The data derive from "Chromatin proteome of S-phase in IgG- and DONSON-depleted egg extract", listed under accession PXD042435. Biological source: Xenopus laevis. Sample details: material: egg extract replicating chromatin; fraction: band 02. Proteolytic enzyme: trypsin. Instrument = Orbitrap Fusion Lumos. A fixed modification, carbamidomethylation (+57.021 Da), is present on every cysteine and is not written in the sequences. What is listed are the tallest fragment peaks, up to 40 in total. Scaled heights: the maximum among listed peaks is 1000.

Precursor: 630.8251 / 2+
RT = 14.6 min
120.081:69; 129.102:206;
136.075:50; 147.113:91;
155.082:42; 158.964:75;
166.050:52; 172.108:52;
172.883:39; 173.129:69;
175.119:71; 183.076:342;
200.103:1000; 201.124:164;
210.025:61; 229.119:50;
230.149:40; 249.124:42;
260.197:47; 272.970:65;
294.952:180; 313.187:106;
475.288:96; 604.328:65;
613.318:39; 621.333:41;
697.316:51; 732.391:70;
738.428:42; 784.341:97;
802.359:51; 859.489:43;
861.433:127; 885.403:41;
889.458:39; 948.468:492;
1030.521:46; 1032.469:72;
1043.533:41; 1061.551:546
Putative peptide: AQLSEQESQLK
Conf.: very high, 99%
Lower-ranked matches: none
Mods: none; Molecular formula: C52H89N15O21; Matched intensity: 72%; Cleavages seen: 8 of 10; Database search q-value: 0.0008; Organism: Xenopus laevis
Explained peaks: 147.113 -> y1+; 260.197 -> y2+; 475.288 -> y4+; 604.328 -> y5+; 732.391 -> y6+; 861.433 -> y7+; 948.468 -> y8+; 1061.551 -> y9+; 200.103 -> b2+; 313.187 -> b3+; 129.102 -> y1-H2O+; 1043.533 -> y9-H2O+; 183.076 -> b2-NH3+; 172.108 -> a2+; 173.129 -> internal-LS-CO; 201.124 -> internal-LS